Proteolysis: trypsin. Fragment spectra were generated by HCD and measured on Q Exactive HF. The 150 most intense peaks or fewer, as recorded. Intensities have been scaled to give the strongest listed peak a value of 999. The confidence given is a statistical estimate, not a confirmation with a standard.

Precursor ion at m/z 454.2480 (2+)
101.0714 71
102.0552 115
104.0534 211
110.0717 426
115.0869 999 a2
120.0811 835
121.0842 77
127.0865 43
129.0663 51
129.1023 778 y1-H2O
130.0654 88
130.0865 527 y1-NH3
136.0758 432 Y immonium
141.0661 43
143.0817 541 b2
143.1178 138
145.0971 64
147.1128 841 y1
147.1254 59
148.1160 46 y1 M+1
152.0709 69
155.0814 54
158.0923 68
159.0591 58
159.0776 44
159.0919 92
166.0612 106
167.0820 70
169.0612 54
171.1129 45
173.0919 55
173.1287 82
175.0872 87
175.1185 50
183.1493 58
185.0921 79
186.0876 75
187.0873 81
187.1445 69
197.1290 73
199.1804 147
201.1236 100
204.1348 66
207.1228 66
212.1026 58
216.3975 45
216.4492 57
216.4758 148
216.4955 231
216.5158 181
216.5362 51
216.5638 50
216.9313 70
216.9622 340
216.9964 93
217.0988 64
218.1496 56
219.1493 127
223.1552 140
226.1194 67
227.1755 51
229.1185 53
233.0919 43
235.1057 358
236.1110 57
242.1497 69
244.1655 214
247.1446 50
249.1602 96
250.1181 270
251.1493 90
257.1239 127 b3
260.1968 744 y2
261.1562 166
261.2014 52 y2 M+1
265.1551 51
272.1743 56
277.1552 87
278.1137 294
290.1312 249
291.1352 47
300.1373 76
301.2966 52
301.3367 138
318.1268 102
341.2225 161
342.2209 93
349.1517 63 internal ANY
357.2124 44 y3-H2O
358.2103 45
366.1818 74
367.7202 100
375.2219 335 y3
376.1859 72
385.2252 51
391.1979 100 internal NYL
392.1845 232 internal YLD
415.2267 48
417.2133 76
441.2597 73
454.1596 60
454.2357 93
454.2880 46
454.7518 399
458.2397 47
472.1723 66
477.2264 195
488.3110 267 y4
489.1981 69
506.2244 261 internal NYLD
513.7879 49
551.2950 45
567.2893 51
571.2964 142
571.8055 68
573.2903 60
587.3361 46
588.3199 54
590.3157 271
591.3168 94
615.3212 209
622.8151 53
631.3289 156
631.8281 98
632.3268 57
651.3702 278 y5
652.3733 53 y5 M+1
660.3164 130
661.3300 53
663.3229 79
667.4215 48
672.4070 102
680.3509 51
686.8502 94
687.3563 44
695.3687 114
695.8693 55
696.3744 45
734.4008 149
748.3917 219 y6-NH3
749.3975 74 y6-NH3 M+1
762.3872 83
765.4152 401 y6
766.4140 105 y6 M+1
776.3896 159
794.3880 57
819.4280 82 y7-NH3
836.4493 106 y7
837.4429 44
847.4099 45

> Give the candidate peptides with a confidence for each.
AANYLDIK, confident

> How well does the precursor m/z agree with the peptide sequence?
The calculated m/z comes out at 454.2478, for an error of +0.4 ppm.

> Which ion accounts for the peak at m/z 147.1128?
For m/z 147.1128, the assignment is y1: the last residue (K), charge 1+.